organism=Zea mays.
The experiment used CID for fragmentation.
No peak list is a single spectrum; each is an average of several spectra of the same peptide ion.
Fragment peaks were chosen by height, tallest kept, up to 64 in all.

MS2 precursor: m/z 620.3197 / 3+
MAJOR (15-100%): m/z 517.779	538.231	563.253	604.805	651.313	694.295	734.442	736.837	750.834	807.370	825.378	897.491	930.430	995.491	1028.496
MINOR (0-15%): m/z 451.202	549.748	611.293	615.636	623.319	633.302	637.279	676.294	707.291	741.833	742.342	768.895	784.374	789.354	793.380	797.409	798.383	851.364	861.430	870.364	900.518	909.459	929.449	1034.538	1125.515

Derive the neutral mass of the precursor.
Multiplying (m/z − 1.00728) by 3 gives a neutral mass of 1857.937 Da.

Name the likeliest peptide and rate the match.
#1 HGAGGASISSHYFDLLVK (99%)

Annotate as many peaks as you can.
734.44 [y6] | 897.49 [y7] | 1034.54 [y8] | 517.78 [y8^2] | 604.81 [y10^2] | 768.90 [y14^2] | 797.41 [y15^2] | 861.43 [y17^2] | 451.20 [b6] | 538.23 [b7] | 651.31 [b8] | 825.38 [b10] | 1125.52 [b12] | 563.25 [b12^2] | 694.30 [b14^2] | 750.83 [b15^2] | 807.37 [b16^2] | 633.30 [b8-18] | 741.83 [b15-18^2] | 798.38 [b16-18^2] | 623.32 [a8] | 742.34 [b15-18^2 M+1]

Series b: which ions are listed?
b6, b7, b8, b10, b12, b14, b15 and b16.